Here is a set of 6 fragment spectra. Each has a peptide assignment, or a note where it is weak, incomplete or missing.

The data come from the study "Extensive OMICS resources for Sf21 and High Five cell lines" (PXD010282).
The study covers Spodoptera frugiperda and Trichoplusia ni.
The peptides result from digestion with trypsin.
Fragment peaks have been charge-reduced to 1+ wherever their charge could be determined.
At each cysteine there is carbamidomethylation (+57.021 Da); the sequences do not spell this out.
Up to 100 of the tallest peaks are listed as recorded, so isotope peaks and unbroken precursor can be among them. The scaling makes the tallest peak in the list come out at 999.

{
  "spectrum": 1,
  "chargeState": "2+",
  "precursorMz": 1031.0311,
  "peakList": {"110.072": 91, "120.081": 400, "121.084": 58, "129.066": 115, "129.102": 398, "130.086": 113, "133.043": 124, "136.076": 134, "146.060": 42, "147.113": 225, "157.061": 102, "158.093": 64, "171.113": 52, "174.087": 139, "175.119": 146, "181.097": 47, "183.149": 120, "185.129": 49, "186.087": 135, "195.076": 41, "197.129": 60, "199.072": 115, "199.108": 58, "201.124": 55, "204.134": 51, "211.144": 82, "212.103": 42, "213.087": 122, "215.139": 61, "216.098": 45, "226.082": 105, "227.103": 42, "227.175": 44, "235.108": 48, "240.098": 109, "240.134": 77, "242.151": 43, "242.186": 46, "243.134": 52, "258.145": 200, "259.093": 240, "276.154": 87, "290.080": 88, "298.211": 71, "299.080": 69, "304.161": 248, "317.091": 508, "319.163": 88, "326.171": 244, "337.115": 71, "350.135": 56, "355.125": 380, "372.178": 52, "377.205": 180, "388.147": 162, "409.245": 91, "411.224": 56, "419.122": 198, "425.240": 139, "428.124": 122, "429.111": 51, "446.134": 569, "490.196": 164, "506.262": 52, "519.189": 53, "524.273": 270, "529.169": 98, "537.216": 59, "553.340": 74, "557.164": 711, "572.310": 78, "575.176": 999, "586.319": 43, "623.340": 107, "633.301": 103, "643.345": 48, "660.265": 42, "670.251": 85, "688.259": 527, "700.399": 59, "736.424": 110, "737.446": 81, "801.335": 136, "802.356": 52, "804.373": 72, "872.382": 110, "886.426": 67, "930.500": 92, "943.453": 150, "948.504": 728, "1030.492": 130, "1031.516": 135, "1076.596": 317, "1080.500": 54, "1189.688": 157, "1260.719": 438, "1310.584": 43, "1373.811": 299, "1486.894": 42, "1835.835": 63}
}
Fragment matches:
- 147.11: y1 +K
- 276.15: y2 +E
- 377.21: y3 +T
- 524.27: y4 +F
- 623.34: y5 +V
- 736.42: y6 +I
- 948.50: y8 +PD
- 1076.60: y9 +K
- 1189.69: y10 +L
- 1260.72: y11 +A
- 1373.81: y12 +I
- 1486.89: y13 +I
- 157.06: b1 +(+27.99)-Q
- 317.09: b2 +C
- 446.13: b3 +E
- 575.18: b4 +E
- 688.26: b5 +I
- 872.38: b7 +IA
- 129.10: y1-H2O
- 130.09: y1-NH3
- 258.15: y2-H2O
- 506.26: y4-H2O
- 930.50: y8-H2O
- 299.08: b2-H2O
- 428.12: b3-H2O
- 429.11: b3-NH3
- 557.16: b4-H2O
- 670.25: b5-H2O
- 129.07: a1
- 660.27: a5
- 185.13: int. IA
- 213.09: int. PD
- 215.14: int. EI-CO
- 227.18: int. II
- 242.19: int. LK
- 243.13: int. EI
- 259.09: int. EE
- 290.08: int. CE
- 298.21: int. IIA
- 326.17: int. PDI
- 372.18: int. EEI
- 419.12: int. CEE
- 425.24: int. PDIV
- 572.31: int. PDIVF
- 120.08: immonium F
- 133.04: immonium C(cam)
- 121.08: immonium F M+1
Shortlist:
#1 (+27.99)-QCEEIIALKPDIVFTEK [0.90]

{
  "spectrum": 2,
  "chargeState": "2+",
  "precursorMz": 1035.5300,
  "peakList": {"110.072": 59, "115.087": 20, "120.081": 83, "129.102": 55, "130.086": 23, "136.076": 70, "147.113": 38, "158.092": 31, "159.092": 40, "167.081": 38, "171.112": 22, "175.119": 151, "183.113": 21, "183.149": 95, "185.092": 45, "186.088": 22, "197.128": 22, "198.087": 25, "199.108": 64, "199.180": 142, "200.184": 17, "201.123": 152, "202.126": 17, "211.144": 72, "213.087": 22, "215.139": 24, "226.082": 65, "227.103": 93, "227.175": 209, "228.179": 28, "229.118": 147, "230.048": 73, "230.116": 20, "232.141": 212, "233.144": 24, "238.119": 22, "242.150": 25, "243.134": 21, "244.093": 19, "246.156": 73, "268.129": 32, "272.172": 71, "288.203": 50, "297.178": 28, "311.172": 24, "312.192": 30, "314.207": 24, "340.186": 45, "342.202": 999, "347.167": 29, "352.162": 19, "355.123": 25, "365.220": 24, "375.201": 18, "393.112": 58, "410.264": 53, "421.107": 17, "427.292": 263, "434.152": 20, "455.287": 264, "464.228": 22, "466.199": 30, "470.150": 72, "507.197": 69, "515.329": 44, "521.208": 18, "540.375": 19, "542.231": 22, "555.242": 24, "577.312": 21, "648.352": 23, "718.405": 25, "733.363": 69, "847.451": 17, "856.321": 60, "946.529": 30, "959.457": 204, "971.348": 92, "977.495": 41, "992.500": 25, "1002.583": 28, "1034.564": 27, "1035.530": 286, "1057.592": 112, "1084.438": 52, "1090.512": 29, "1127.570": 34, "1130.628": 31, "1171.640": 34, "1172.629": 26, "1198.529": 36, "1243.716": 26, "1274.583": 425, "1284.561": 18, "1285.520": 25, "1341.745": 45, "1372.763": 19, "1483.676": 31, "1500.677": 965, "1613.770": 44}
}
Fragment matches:
- 175.12: y1 +R
- 246.16: y2 +A
- 375.20: y3 +E
- 733.36: y6 +WTA
- 959.46: y8 +PE
- 1274.58: y11 +PSM
- 1500.68: y13 +PE
- 1613.77: y14 +I
- 227.18: b2 +LL
- 342.20: b3 +D
- 455.29: b4 +I
- 158.09: y1-NH3
- 199.18: a2
- 314.21: a3
- 427.29: a4
- 167.08: int. PS-H2O
- 183.15: int. IP-CO
- 185.09: int. PS
- 199.11: int. PE-CO
- 201.12: int. LD-CO
- 211.14: int. IP
- 227.10: int. PE
- 229.12: int. LD
- 340.19: int. IPE
- 542.23: int. PEPSM
- 159.09: immonium W
- 200.18: a2 M+1
- 202.13: int. LD-CO M+1
- 228.18: b2 M+1
Shortlist:
#1 LLDIIPEPSMPEWTAEAR with an M+2 precursor [0.99]

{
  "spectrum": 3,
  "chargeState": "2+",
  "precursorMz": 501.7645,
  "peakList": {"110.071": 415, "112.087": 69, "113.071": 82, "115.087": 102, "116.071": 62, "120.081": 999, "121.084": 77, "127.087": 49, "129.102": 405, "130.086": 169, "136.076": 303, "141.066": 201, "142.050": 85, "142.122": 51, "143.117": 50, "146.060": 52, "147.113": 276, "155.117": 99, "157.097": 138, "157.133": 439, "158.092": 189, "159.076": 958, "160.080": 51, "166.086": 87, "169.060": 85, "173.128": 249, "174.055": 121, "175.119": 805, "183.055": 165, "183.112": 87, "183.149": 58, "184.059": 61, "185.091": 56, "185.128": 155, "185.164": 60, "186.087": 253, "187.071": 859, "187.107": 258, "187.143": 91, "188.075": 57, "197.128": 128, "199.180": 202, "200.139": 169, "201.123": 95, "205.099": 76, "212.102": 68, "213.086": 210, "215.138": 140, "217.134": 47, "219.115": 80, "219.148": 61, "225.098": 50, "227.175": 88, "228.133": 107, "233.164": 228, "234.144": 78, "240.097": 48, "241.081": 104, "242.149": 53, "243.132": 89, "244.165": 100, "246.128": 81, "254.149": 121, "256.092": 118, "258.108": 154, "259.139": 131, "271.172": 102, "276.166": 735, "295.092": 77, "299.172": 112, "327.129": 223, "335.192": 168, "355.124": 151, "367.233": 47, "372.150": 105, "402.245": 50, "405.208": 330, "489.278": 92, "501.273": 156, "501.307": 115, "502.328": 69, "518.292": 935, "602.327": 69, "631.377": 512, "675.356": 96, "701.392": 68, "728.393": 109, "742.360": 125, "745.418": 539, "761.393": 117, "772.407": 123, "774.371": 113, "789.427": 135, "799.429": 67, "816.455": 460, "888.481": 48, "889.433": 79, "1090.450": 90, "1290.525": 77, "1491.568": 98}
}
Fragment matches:
- 175.12: y1 +R
- 276.17: y2 +T
- 405.21: y3 +E
- 518.29: y4 +L
- 631.38: y5 +I
- 745.42: y6 +N
- 816.46: y7 +A
- 187.07: b2 +N(+0.98)A
- 258.11: b3 +A
- 372.15: b4 +N
- 158.09: y1-NH3
- 259.14: y2-NH3
- 728.39: y6-NH3
- 799.43: y7-NH3
- 169.06: b2-H2O
- 240.10: b3-H2O
- 241.08: b3-NH3
- 355.12: b4-NH3
- 159.08: a2
- 186.09: int. AN
- 199.18: int. IL-CO
- 200.14: int. NI-CO
- 215.14: int. LE-CO
- 227.18: int. IL
- 228.13: int. NI
- 243.13: int. LE
- 299.17: int. ANI
- 112.09: immonium R-NH3
- 160.08: a2 M+1
- 188.08: b2 M+1
Shortlist:
#1 N(+0.98)AANILETR [0.75]

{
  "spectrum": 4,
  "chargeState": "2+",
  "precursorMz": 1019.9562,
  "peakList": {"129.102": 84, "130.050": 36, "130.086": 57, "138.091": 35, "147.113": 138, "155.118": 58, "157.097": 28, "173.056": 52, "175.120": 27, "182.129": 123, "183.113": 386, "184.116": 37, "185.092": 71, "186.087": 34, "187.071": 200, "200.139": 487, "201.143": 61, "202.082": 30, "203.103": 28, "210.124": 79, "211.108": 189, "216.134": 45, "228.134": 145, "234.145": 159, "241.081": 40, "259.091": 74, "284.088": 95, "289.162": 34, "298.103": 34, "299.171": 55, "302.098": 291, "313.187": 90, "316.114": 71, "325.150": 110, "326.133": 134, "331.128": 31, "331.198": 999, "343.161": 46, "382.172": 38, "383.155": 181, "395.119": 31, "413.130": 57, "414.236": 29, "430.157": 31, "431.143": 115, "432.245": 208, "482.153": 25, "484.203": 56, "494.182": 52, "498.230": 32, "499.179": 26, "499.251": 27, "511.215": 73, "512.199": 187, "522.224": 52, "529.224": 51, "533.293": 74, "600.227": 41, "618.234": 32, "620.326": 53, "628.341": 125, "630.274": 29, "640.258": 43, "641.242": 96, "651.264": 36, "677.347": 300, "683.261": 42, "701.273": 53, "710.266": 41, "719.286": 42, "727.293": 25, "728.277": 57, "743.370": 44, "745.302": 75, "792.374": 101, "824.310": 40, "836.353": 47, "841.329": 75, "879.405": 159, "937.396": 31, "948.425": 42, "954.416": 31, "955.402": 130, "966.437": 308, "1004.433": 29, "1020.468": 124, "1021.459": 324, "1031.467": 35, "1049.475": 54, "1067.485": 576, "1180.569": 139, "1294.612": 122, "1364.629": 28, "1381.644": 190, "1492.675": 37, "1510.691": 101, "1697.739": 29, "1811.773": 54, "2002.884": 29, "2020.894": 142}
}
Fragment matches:
- 147.11: y1 +K
- 234.15: y2 +S
- 331.20: y3 +P
- 432.25: y4 +T
- 533.29: y5 +T
- 620.33: y6 +S
- 677.35: y7 +G
- 792.37: y8 +N(+0.98)
- 879.41: y9 +S
- 966.44: y10 +S
- 1067.49: y11 +T
- 1180.57: y12 +I
- 1294.61: y13 +N
- 1381.64: y14 +S
- 1510.69: y15 +E
- 1811.77: y18 +DGE
- 228.13: b2 +QV
- 343.16: b3 +D
- 529.22: b5 +GE
- 745.30: b7 +ES
- 129.10: y1-H2O
- 130.09: y1-NH3
- 216.13: y2-H2O
- 313.19: y3-H2O
- 414.24: y4-H2O
- 948.43: y10-H2O
- 1049.48: y11-H2O
- 1364.63: y14-NH3
- 1492.68: y15-H2O
- 210.12: b2-H2O
- 211.11: b2-NH3
- 325.15: b3-H2O
- 326.13: b3-NH3
- 382.17: b4-H2O
- 383.16: b4-NH3
- 511.22: b5-H2O
- 512.20: b5-NH3
- 640.26: b6-H2O
- 641.24: b6-NH3
- 727.29: b7-H2O
- 728.28: b7-NH3
- 841.33: b8-H2O
- 954.42: b9-H2O
- 955.40: b9-NH3
- 200.14: a2
- 157.10: int. PS-CO
- 173.06: int. DG
- 185.09: int. PS
- 187.07: int. GE
- 202.08: int. SN
- 203.10: int. TT
- 241.08: int. EE-H2O
- 259.09: int. EE
- 284.09: int. DGE-H2O
- 298.10: int. GEE-H2O
- 302.10: int. DGE
- 316.11: int. GEE
- 331.13: int. ESN
- 431.14: int. DGEE
- 201.14: a2 M+1
Shortlist:
#1 QVDGEESNITSSN(+0.98)GSTTPSK [0.99]

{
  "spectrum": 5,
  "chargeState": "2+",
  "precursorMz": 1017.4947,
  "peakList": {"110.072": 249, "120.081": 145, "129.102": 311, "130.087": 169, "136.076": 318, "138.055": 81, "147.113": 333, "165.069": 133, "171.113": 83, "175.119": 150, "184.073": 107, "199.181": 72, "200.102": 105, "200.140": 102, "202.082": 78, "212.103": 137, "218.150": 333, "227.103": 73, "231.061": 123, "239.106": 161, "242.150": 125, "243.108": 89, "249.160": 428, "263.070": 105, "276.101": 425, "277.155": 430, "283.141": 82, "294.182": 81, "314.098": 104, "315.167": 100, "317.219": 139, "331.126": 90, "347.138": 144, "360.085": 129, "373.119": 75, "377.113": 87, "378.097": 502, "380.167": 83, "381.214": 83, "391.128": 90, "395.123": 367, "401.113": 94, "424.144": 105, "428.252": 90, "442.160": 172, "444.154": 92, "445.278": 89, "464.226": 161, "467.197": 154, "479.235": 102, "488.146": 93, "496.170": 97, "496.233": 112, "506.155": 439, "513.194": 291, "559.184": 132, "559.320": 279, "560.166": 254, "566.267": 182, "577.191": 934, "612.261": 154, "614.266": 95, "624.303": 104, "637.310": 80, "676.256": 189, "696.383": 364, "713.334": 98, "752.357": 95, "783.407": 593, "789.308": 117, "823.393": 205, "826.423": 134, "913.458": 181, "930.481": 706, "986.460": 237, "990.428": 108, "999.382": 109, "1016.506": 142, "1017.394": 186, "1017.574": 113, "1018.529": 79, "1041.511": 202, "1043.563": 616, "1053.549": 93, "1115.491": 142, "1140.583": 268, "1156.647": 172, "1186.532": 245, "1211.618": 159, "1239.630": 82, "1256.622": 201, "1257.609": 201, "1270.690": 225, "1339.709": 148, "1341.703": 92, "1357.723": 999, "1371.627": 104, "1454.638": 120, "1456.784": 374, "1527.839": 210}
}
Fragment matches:
- 147.11: y1 +K
- 218.15: y2 +A
- 317.22: y3 +V
- 445.28: y4 +Q
- 559.32: y5 +N
- 696.38: y6 +H
- 783.41: y7 +S
- 930.48: y8 +F
- 1043.56: y9 +I
- 1156.65: y10 +I
- 1270.69: y11 +N
- 1357.72: y12 +S
- 1456.78: y13 +V
- 1527.84: y14 +A
- 231.06: b2 +DD
- 378.10: b3 +M(+15.99)
- 506.16: b4 +Q
- 577.19: b5 +A
- 676.26: b6 +V
- 990.43: b9 +SNI
- 129.10: y1-H2O
- 130.09: y1-NH3
- 200.14: y2-H2O
- 428.25: y4-NH3
- 913.46: y8-NH3
- 1339.71: y12-H2O
- 314.10: b3-CH4SO
- 360.09: b3-H2O
- 442.16: b4-CH4SO
- 488.15: b4-H2O
- 513.19: b5-CH4SO
- 559.18: b5-H2O
- 560.17: b5-NH3
- 612.26: b6-CH4SO
- 171.11: int. AV
- 184.07: int. SN-H2O
- 200.10: int. QA
- 202.08: int. SN
- 243.11: int. NQ
- 263.07: int. DM(+15.99)
- 276.10: int. M(+15.99)Q
- 315.17: int. SNI
- 347.14: int. M(+15.99)QA
- 380.17: int. HNQ
- 391.13: int. DM(+15.99)Q
- 467.20: int. SHNQ
- 479.24: int. HNQV
- 110.07: immonium H
- 120.08: immonium F
Shortlist:
#1 DDM(+15.99)QAVSNIIFSHNQVAK with an M+1 precursor [0.99]

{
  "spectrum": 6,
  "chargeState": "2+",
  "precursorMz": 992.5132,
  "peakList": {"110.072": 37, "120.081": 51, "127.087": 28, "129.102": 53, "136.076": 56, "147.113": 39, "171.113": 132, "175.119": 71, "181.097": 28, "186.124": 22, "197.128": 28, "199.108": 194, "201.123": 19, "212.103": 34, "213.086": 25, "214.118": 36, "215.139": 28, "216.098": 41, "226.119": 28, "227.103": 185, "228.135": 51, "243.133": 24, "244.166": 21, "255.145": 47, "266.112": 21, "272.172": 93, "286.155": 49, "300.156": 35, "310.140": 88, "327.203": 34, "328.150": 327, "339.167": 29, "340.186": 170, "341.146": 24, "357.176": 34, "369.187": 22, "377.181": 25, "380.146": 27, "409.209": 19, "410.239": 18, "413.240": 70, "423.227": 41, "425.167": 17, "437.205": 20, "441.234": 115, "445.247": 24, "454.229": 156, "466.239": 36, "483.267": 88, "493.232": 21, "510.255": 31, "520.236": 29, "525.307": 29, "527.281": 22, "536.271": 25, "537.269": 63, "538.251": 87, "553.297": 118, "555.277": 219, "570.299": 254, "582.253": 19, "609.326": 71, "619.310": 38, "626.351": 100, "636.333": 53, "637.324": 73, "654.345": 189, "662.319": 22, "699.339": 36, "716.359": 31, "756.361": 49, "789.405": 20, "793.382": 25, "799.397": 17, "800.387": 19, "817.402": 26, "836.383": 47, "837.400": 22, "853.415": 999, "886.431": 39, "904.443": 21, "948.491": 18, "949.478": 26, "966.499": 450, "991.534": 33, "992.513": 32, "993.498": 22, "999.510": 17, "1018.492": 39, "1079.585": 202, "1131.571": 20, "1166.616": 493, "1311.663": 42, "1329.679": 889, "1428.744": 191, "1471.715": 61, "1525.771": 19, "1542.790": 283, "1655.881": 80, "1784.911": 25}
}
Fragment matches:
- 175.12: y1 +R
- 272.17: y2 +P
- 483.27: y4 +PN
- 570.30: y5 +S
- 699.34: y6 +E
- 756.36: y7 +G
- 853.42: y8 +P
- 966.50: y9 +L
- 1079.59: y10 +I
- 1166.62: y11 +S
- 1329.68: y12 +Y
- 1428.74: y13 +V
- 1542.79: y14 +N
- 1655.88: y15 +L
- 1784.91: y16 +E
- 199.11: b2 +TP
- 328.15: b3 +E
- 441.23: b4 +L
- 555.28: b5 +N
- 654.35: b6 +V
- 817.40: b7 +Y
- 904.44: b8 +S
- 255.15: y2-NH3
- 369.19: y3-NH3
- 466.24: y4-NH3
- 836.38: y8-NH3
- 948.49: y9-H2O
- 949.48: y9-NH3
- 1311.66: y12-H2O
- 1525.77: y14-NH3
- 181.10: b2-H2O
- 310.14: b3-H2O
- 423.23: b4-H2O
- 537.27: b5-H2O
- 538.25: b5-NH3
- 636.33: b6-H2O
- 637.32: b6-NH3
- 799.40: b7-H2O
- 800.39: b7-NH3
- 886.43: b8-H2O
- 999.51: b9-H2O
- 171.11: a2
- 300.16: a3
- 413.24: a4
- 527.28: a5
- 626.35: a6
- 186.12: int. NV-CO
- 201.12: int. SI
- 212.10: int. PN
- 214.12: int. NV
- 215.14: int. EL-CO
- 227.10: int. PE
- 228.14: int. LN
- 243.13: int. EL
- 327.20: int. LNV
- 339.17: int. ELN-H2O
- 340.19: int. PEL
- 357.18: int. ELN
- 377.18: int. NVY
- 454.23: int. PELN
- 553.30: int. PELNV
- 582.25: int. PGESPN
- 716.36: int. PELNVY
- 136.08: immonium Y
Shortlist:
#1 TPELNVYSILPGESPNPR with an M+1 precursor [0.99]